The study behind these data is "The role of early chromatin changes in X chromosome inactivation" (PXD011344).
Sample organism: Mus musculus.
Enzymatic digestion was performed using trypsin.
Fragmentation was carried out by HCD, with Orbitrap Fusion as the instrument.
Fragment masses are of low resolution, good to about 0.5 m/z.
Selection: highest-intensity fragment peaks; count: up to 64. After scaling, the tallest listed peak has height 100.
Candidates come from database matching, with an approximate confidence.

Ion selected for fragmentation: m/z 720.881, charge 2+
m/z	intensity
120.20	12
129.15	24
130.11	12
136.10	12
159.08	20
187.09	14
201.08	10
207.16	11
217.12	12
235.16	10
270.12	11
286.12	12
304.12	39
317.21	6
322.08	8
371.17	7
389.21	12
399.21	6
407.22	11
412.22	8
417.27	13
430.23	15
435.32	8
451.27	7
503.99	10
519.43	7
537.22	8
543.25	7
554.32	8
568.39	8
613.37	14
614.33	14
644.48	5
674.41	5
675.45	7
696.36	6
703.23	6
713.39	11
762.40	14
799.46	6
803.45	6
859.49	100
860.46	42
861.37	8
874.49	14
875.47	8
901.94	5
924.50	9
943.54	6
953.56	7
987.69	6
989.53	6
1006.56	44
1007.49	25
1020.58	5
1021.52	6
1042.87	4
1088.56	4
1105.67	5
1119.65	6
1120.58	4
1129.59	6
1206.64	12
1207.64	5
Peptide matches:
1. FSSIFPSLNMAVK: 99%
Modified residues: none
Formula: C67H105N15O18S
Matched intensity: 56%
Bond coverage: 7 of 12
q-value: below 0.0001
Protein match: Bridging integrator 3 (Bin3, Q9JI08)
Measured neutral mass: 1439.747 Da
Order taken from the database: F1-S2, L8-M10, A11-K13
Marked peaks: 129.15 y1-H2O; 207.16 a2; 217.12 b2-H2O; 235.16 b2; 304.12 b3-H2O; 317.21 y3; 322.08 b3; 407.22 a4; 417.27 b4-H2O; 430.23 y4-H2O or y8²⁺; 435.32 b4; 503.99 y9²⁺; 554.32 a5; 675.45 y6; 762.40 y7; 859.49 y8; 860.46 y8+i; 989.53 y9-NH3; 1006.56 y9; 1007.49 y9+i; 1119.65 y10; 1120.58 y10+i; 1206.64 y11; 1207.64 y11+i